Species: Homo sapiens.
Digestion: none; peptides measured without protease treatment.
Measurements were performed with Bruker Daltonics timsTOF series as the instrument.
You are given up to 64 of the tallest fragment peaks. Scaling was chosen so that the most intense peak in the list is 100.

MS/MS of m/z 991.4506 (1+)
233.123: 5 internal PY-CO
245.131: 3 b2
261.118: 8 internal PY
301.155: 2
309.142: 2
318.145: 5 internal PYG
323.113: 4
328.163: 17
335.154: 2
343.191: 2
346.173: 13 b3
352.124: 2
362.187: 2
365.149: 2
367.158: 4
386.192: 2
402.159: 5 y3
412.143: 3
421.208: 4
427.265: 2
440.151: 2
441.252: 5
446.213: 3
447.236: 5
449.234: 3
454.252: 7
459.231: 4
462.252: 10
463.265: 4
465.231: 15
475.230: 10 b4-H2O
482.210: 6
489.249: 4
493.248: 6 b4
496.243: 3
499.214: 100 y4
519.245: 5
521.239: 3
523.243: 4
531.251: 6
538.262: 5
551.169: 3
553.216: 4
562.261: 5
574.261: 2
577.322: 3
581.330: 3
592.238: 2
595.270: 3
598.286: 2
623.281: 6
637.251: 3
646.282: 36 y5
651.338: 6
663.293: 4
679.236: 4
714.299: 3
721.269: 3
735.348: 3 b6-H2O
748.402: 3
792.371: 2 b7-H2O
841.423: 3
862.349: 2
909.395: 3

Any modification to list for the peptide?
No modifications to list.

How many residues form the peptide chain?
The peptide is 8 residues long.

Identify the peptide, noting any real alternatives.
1. MITFPYGY	0.99

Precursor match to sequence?
-8.8 ppm, based on a calculated m/z of 991.4594.

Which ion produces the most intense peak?
m/z 499.214 represents y4, namely the last 4 residues (PYGY), charge 1+.